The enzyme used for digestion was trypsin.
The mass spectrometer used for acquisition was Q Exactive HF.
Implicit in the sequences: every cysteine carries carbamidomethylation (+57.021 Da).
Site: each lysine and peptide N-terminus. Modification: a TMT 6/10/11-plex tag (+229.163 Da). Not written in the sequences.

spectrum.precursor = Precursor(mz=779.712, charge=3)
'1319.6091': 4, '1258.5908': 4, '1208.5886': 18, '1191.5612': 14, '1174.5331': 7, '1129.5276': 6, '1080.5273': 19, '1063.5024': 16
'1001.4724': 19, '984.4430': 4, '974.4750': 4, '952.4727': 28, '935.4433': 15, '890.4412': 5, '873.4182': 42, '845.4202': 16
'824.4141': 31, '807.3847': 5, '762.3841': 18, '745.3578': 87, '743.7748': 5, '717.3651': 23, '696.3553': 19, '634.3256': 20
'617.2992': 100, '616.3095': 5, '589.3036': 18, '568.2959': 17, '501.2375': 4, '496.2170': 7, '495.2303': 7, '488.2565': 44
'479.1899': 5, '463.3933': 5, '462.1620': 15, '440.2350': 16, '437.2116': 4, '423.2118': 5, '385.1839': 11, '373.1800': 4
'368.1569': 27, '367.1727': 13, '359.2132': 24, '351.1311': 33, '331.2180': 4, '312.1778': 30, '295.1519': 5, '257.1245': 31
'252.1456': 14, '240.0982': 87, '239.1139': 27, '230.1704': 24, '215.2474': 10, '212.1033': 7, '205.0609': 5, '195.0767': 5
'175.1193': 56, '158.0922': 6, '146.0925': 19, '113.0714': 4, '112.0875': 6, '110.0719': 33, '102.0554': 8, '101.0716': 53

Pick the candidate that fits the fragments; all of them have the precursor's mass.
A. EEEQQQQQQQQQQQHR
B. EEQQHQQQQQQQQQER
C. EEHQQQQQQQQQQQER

Answer: A, EEEQQQQQQQQQQQHR. Tally of matched b and y ions: 16 for A, 4 for B and 3 for C.

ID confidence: 0.99
What each peak is: 617.2992 [b3]; 745.3578 [b4]; 175.1193 [y1]; 101.0716 [Imm-Q]; 488.2565 [b2]; 873.4182 [b5]; 110.0719 [Imm-H]; 824.4141 [y6]; 257.1245 [internal QQ]; 312.1778 [y2]; 952.4727 [y7]; 230.1704 [whole tag]; 359.2132 [b1]; 717.3651 [a4]; 1001.4724 [b6]; 1080.5273 [y8]; 696.3553 [y5]; 1208.5886 [y9]; 589.3036 [a3]; 568.2959 [y4]; 845.4202 [a5]; 1063.5024 [y8-NH3]; 440.2350 [y3]; 935.4433 [y7-NH3]; 1191.5612 [y9-NH3]; 385.1839 [internal QQQ]; 102.0554 [Imm-E]; 112.0875 [Imm-R-NH3]; 158.0922 [y1-NH3]; 1129.5276 [b7]; 807.3847 [y6-NH3]; 423.2118 [y3-NH3]; 295.1519 [y2-NH3]; 984.4430 [b6-NH3]; 331.2180 [a1]